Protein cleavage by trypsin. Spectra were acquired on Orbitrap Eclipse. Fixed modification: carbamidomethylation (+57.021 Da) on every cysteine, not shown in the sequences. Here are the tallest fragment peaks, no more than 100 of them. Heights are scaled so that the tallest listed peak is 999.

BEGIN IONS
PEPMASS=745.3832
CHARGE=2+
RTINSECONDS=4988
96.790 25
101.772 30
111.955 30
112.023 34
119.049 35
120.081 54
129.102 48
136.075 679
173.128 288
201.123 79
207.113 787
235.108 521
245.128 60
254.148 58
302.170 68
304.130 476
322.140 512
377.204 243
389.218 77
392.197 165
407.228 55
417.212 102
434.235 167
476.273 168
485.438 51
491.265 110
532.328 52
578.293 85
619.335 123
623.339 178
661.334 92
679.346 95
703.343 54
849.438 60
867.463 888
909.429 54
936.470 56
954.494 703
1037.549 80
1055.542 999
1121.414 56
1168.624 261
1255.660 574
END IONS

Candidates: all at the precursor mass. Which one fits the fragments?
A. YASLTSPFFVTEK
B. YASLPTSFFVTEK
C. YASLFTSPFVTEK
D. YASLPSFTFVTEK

Selected: A, YASLTSPFFVTEK.

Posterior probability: 99%
Labelled peaks: 120.08 is immonium F, 129.10 is y_1-H2O, 136.08 is immonium Y, 173.13 is internal SL-CO, 201.12 is internal SL, 207.11 is a_2, 235.11 is b_2, 245.13 is internal PF, 302.17 is internal SLT, 304.13 is b_3-H2O, 322.14 is b_3, 377.20 is y_3, 392.20 is internal PFF, 417.21 is b_4-H2O, 434.24 is y_7^2+, 476.27 is y_4, 491.27 is internal PFFV, 623.34 is y_5, 867.46 is y_7, 954.49 is y_8, 1055.54 is y_9, 1168.62 is y_10, 1255.66 is y_11